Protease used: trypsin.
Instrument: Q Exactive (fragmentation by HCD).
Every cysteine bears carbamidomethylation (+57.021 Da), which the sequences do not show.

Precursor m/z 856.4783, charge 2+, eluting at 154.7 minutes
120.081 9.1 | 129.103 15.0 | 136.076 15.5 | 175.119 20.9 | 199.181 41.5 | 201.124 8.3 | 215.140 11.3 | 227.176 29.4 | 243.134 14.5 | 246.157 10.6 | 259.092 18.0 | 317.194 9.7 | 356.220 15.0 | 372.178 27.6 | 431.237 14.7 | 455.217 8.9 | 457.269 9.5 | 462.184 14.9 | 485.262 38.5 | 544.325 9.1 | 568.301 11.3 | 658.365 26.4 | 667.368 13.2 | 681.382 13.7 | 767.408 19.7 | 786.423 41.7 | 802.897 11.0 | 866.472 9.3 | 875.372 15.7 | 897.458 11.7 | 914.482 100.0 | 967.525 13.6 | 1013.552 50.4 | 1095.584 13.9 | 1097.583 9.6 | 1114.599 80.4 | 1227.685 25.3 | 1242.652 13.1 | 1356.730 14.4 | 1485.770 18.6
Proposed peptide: LIEELTVQQNLNAAR (0.90)
Modifications: none | Monoisotopic mass: 1710.9264 Da | Precursor mass error: +9.1 ppm | Backbone bonds with an ion: 13 of 14 | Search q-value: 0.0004 | Observed mass: 1710.942 Da | Stretches of unproven order: none
Annotation:
175.119: y1
199.181: a2
201.124: int(TV)
215.140: int(LT)
227.176: b2
243.134: int(IE)
246.157: y2
259.092: int(EE)
317.194: y3
356.220: b3
372.178: int(IEE)
431.237: y4
457.269: a4
485.262: b4
544.325: y5
658.365: y6
681.382: b6-H2O
786.423: y7
897.458: y8-NH3
914.482: y8
1013.552: y9
1097.583: y10-NH3
1114.599: y10
1227.685: y11
1356.730: y12
1485.770: y13